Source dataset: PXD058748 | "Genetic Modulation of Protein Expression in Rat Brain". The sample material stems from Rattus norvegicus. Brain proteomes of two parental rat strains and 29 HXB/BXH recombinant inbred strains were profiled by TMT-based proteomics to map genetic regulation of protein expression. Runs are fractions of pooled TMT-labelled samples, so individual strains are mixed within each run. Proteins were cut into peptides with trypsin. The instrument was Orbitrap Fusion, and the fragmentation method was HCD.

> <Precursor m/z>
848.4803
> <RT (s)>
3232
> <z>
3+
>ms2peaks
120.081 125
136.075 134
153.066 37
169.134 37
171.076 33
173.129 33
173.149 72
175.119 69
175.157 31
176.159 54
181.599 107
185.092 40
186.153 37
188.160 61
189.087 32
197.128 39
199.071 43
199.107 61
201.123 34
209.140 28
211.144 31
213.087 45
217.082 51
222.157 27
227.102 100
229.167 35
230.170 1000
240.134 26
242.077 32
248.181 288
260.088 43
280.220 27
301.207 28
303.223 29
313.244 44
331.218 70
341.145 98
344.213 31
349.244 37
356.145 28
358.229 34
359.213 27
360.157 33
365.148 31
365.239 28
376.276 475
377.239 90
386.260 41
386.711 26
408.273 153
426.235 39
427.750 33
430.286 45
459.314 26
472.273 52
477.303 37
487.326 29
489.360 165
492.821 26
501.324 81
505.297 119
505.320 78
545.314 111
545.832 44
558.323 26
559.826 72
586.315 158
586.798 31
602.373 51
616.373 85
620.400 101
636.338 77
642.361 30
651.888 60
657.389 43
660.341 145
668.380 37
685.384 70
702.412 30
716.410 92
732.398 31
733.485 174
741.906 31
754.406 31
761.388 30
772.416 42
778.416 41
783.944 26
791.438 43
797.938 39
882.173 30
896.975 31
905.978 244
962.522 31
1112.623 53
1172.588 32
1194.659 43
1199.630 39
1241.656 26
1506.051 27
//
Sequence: [TMT6plex]-TVDDTK[TMT6plex]LAEYTDLMLK[TMT6plex]
Confidence: 0.99
Could also be: none found
Modifications: a TMT 6/10/11-plex tag on the N-terminus, a TMT 6/10/11-plex tag on K6 and a TMT 6/10/11-plex tag on K16; Molecular formula: C105[13C]12H194N21[15N]3O35S; Share of listed intensity explained: 45%; Bond coverage: 14 of 15; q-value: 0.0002; Source protein: Calbindin (Calb1, P07171); Residues: 137-152; Observed mass: 2542.419 Da; Order not fixed by the main ion series: T11-D12
Fragment matches:
230.170 → tag ion
376.276 → y1
905.978 → b12²⁺
733.485 → y4
489.360 → y2
660.341 → b4
136.075 → Imm-Y
545.314 → b3
620.400 → y3
716.410 → b9²⁺
616.373 → b7²⁺
559.826 → b6²⁺
331.218 → b1
651.888 → b8²⁺
1112.623 → y7
430.286 → b2
797.938 → b10²⁺
360.157 → internal-DLM
896.975 → b12-H2O²⁺
962.522 → b13²⁺
761.388 → b5
303.223 → a1
1241.656 → y8